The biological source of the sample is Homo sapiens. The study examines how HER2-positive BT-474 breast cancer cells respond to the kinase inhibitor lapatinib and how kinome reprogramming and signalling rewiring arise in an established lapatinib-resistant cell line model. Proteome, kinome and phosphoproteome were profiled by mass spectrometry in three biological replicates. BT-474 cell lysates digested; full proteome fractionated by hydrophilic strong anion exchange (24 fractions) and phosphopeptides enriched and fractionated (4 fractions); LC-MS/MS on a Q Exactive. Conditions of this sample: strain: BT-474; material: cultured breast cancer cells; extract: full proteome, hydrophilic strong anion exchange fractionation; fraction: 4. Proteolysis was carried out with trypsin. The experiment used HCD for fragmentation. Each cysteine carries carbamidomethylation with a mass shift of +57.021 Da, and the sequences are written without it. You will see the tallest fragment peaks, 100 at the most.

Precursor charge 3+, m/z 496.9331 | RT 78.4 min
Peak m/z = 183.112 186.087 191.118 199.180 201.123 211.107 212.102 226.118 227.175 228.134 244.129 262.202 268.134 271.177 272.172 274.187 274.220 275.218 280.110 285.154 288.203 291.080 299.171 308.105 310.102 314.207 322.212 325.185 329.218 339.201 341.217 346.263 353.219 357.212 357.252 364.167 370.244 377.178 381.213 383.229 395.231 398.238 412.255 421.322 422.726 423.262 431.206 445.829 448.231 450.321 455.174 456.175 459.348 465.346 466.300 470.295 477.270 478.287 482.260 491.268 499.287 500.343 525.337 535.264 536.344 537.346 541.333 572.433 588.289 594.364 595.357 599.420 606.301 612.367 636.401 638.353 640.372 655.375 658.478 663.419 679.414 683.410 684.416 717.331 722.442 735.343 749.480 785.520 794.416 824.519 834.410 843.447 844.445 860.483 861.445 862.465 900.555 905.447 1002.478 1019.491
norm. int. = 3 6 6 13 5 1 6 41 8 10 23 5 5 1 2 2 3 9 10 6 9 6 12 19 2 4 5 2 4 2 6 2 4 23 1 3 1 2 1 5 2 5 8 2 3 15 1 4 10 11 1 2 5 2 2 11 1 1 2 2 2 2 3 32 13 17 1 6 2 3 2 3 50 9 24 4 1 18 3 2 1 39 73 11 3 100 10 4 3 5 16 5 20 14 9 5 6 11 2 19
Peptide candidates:
* [Carbamyl]-SLLINAVEASCIR: near certain
Chemical formula: C62H109N19O21S; Calculated mass: 1487.7766 Da; Backbone bonds with an ion: 10 of 12; Order not fixed by the main ion series: S1-L2, I12-R13
Peak annotations: 288.203 is y_2; 448.231 is y_3; 535.264 is y_4; 268.134 is y_4^2; 606.301 is y_5; 735.343 is y_6; 834.410 is y_7; 905.447 is y_8; 1019.491 is y_9; 244.129 is b_2; 357.212 is b_3; 470.295 is b_4; 655.375 is b_6; 271.177 is y_2-NH3; 431.206 is y_3-NH3; 588.289 is y_5-H2O; 717.331 is y_6-H2O; 226.118 is b_2-H2O; 339.201 is b_3-H2O; 638.353 is b_6-NH3; 329.218 is a_3; 186.087 is internal NA; 199.180 is internal LL-CO; 227.175 is internal LL; 228.134 is internal IN; 285.154 is internal NAV; 299.171 is internal INA; 341.217 is internal LIN; 398.238 is internal INAV; 412.255 is internal LINA